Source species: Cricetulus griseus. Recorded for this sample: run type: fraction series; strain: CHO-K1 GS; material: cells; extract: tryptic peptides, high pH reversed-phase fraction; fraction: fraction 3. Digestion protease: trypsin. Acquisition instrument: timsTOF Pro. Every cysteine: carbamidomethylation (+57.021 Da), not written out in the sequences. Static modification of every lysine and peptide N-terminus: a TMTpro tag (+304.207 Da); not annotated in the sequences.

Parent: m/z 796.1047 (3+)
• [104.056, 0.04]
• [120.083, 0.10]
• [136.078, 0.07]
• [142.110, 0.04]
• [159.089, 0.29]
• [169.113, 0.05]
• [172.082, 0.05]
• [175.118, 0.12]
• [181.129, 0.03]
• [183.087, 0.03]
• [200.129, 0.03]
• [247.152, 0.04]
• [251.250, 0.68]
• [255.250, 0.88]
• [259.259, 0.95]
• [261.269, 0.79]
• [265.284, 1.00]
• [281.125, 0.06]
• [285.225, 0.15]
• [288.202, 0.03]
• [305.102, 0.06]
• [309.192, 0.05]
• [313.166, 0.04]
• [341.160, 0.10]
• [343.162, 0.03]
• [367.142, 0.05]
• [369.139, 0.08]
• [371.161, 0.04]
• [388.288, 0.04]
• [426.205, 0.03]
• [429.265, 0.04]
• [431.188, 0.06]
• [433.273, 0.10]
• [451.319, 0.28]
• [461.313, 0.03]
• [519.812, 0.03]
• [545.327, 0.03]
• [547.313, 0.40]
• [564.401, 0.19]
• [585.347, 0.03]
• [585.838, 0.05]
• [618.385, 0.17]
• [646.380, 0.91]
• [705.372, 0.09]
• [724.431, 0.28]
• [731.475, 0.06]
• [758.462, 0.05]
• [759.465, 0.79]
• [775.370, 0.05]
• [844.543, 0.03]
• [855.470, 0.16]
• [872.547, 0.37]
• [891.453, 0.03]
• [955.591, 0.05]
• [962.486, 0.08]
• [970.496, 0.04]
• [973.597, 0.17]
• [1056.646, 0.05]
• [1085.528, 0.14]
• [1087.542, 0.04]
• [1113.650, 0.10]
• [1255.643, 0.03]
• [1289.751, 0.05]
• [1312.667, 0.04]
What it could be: {"GANVILTTGGIDDMCLK": "firm"}
Precursor error: +1.2 ppm | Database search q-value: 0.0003 | Protein match: T-complex protein 1 subunit alpha (TCP1, P18279) | Location: 282-298
Annotation:
int(GGID) 343.162
b2 433.273
y1 451.319
b3 547.313
y2 564.401
a4 618.385
b4 646.380
y3 724.431
a5 731.475
b5 759.465
y4 855.470
b6 872.547
b7-H2O 955.591
y5 970.496
b7 973.597
y6 1085.528
b9-H2O 1113.650